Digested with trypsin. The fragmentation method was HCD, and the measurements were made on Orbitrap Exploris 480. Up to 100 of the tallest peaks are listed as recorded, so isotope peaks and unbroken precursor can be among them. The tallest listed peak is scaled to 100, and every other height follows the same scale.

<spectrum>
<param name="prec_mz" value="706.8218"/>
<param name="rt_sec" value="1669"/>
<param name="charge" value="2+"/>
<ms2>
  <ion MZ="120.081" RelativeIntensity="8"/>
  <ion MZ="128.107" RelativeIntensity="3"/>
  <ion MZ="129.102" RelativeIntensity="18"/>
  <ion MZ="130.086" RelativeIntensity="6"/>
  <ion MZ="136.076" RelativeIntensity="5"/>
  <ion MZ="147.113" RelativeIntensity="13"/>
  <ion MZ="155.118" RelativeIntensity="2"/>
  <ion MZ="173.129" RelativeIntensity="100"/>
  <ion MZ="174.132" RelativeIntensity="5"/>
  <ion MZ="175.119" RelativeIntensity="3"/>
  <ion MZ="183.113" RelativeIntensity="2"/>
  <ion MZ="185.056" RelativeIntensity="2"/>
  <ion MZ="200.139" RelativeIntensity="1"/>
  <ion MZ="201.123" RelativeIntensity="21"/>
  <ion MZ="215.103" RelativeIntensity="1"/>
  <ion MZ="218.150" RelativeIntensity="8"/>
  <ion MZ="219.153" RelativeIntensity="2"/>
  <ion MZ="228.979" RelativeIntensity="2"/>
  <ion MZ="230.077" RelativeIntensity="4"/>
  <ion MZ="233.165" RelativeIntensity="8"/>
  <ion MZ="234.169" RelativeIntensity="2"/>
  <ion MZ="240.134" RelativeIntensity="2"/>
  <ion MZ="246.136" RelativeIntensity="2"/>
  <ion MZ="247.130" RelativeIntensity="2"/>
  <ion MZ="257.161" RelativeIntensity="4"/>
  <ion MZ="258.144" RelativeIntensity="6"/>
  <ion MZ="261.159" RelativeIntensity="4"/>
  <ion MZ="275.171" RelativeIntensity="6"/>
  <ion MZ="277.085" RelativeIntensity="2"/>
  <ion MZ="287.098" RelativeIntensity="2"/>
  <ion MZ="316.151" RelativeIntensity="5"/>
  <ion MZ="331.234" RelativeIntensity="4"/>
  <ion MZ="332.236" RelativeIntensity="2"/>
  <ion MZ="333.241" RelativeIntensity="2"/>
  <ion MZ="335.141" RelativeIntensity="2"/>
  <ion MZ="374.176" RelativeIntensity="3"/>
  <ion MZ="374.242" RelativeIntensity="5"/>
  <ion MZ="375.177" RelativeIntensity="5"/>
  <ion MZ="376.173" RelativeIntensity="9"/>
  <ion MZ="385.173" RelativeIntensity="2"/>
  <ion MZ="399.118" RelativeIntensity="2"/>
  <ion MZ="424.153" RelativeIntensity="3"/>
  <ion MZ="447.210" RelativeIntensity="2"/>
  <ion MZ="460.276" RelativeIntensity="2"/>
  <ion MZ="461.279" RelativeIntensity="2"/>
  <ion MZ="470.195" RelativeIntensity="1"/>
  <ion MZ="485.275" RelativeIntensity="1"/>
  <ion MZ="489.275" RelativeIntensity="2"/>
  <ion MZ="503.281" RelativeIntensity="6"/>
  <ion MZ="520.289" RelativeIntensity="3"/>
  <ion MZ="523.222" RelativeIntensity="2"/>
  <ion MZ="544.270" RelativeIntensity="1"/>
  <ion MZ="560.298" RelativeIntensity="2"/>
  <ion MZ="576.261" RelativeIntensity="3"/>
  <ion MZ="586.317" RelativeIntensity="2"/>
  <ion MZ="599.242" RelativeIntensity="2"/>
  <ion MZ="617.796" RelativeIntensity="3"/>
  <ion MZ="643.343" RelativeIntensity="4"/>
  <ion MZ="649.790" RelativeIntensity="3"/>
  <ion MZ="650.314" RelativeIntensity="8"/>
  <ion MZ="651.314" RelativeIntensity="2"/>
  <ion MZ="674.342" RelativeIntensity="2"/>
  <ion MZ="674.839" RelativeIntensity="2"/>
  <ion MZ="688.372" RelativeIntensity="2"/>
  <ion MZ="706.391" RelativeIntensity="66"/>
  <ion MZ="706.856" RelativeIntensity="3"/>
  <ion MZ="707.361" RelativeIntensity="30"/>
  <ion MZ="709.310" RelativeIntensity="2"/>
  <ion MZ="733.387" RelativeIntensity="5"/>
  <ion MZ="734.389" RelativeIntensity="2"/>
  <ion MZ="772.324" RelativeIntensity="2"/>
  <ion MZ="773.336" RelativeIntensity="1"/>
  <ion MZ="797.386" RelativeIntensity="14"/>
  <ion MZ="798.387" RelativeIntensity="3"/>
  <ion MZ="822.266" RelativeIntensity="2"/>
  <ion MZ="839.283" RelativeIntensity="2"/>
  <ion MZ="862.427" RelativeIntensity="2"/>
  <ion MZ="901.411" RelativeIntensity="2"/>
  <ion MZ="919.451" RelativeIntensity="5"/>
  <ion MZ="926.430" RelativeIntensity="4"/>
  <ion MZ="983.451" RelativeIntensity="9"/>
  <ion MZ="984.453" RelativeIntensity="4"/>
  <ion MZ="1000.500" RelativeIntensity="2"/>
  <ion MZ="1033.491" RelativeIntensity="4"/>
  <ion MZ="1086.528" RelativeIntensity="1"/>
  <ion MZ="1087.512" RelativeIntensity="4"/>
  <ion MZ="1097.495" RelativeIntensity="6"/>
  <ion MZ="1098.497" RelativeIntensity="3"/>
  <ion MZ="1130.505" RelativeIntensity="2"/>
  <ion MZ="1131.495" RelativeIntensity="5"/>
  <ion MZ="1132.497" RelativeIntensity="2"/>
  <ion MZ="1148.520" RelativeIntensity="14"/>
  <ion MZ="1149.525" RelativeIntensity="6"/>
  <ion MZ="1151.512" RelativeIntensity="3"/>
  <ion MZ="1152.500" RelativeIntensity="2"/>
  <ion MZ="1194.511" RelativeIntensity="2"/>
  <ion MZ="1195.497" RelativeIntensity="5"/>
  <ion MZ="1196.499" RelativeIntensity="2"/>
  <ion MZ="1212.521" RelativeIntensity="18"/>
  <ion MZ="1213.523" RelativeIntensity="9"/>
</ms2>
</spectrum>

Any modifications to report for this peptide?
Yes. What should be reported: oxidation on M8.

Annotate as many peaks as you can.
m/z 120.081: imm(F)
m/z 129.102: y1-H2O
m/z 130.086: y1-NH3
m/z 147.113: y1
m/z 173.129: a2
m/z 174.132: a2 isotope
m/z 183.113: b2-H2O
m/z 201.123: b2
m/z 215.103: internal VD
m/z 230.077: internal DN
m/z 257.161: y2-H2O
m/z 258.144: y2-NH3
m/z 275.171: y2
m/z 277.085: internal M[+15.9949]E
m/z 287.098: internal DNG
m/z 316.151: b3
m/z 374.242: y3
m/z 424.153: internal EFM[+15.9949]
m/z 485.275: y4-H2O
m/z 503.281: y4
m/z 523.222: internal FM[+15.9949]EV
m/z 586.317: y5-CH4SO
m/z 650.314: y5
m/z 651.314: y5 isotope
m/z 733.387: y6-CH4SO
m/z 734.389: y6-CH4SO isotope
m/z 797.386: y6
m/z 798.387: y6 isotope
m/z 862.427: y7-CH4SO
m/z 919.451: y8-CH4SO
m/z 926.430: y7
m/z 983.451: y8
m/z 984.453: y8 isotope
m/z 1033.491: y9-CH4SO
m/z 1097.495: y9
m/z 1098.497: y9 isotope
m/z 1148.520: y10-CH4SO
m/z 1149.525: y10-CH4SO isotope
m/z 1194.511: y10-H2O
m/z 1195.497: y10-NH3
m/z 1196.499: y10-NH3 isotope
m/z 1212.521: y10
m/z 1213.523: y10 isotope

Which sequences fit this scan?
{"TVDNGEFM[+15.9949]EVQK": 0.99}

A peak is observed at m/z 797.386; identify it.
m/z 797.386 is assigned as y6, that is, the last 6 residues (FMEVQK), charge 1+.

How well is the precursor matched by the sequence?
The theoretical value, m/z 706.8217, yields a relative error of +0.1 ppm.

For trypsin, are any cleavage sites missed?
No missed sites.

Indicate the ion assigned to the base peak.
At m/z 173.129: a2, corresponding to the first 2 residues (TV), charge 1+, minus CO.